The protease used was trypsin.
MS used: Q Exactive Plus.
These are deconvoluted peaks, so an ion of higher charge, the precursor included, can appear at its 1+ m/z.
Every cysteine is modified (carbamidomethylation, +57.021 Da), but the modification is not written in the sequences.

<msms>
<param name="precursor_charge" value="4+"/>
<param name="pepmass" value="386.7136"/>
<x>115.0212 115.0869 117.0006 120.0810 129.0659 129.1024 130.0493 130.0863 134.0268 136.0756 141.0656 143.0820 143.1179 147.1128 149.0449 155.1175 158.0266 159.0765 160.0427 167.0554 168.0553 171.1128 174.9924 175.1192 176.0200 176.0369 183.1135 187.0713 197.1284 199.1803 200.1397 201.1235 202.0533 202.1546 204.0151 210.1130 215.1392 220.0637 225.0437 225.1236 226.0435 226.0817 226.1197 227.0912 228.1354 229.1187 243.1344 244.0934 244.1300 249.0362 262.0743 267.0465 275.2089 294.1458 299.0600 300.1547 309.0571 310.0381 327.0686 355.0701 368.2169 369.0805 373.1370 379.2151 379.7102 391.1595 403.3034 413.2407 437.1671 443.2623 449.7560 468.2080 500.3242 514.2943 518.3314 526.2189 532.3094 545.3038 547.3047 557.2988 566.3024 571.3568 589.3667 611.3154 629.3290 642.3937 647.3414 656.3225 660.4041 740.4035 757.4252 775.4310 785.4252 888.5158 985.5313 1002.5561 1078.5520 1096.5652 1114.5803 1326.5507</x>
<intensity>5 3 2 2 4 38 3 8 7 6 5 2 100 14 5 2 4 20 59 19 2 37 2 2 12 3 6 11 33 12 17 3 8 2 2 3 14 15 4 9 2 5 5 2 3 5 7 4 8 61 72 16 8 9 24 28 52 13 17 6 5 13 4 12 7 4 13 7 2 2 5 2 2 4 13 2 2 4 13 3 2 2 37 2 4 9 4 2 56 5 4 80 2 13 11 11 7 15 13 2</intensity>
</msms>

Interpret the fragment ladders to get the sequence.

The 4+ precursor at m/z 386.7136 corresponds to a neutral mass of 1542.825 Da.

y ladder, read from the C-terminal end, beginning with water plus a proton (19.018):
y1 147.1128: +128.0950 = K
y2 275.2089: +128.0961 = K
y3 403.3034: +128.0945 = K
y4 518.3314: +115.0280 = D
y5 589.3667: +71.0353 = A
y6 660.4041: +71.0374 = A
y7 775.4310: +115.0269 = D
y8 888.5158: +113.0848 = L/I
y9 1002.5561: +114.0403 = N
The whole peptide (MH+) lies 541.28 above the last y ion, matching a gap, left open

For the b series, read from the N-terminus and start from a proton (1.007):
b2 171.1128: +170.1055 = possibly A + V, or G + L/I
b3 300.1547: +129.0419 = E
b4 413.2407: +113.0860 = L/I
b6 656.3225: +243.0818 = possibly D + Q, or E + N, or G + W

Across the two ladders, b 413.2407 to the complement of y 1002.5561: 129.04 = E

From these steps alone: [170.1055 Da]ELENLDAADKKK. L stands for leucine or isoleucine, which have the same mass.

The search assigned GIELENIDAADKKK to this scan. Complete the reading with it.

170.1055: GI, 170.106 by calculation
The peptide's calculated mass is 1542.825 Da.

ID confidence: 99%
Annotated peaks: y1 147.1128, y2 275.2089, y3 403.3034, y3²⁺ 202.1546, y4 518.3314, y5 589.3667, y5³⁺ 197.1284, y6 660.4041, y7 775.4310, y8 888.5158, y9 1002.5561, y10²⁺ 566.3024, b2 171.1128, b3 300.1547, b4 413.2407, b6 656.3225, y1-H2O 129.1024, y1-NH3 130.0863, y4-H2O 500.3242, y5-H2O 571.3568, y6-H2O 642.3937, y7-H2O 757.4252, y7-H2O²⁺ 379.2151, y7-NH3²⁺ 379.7102, y9-NH3 985.5313, y10-NH3 1114.5803, y10-H2O²⁺ 557.2988, a2 143.1179, int AA-CO 115.0869, int AA 143.0820, int DA-CO 159.0765, int DA 187.0713, int NI-CO 200.1397, int ID-CO 201.1235, int IE-CO 215.1392, int IE-H2O 225.1236, int EN-H2O 226.0817, int NI 228.1354, int ID 229.1187, int IE 243.1344, int EN 244.0934, int DK 244.1300, int DAAD 373.1370, int ADKK 443.2623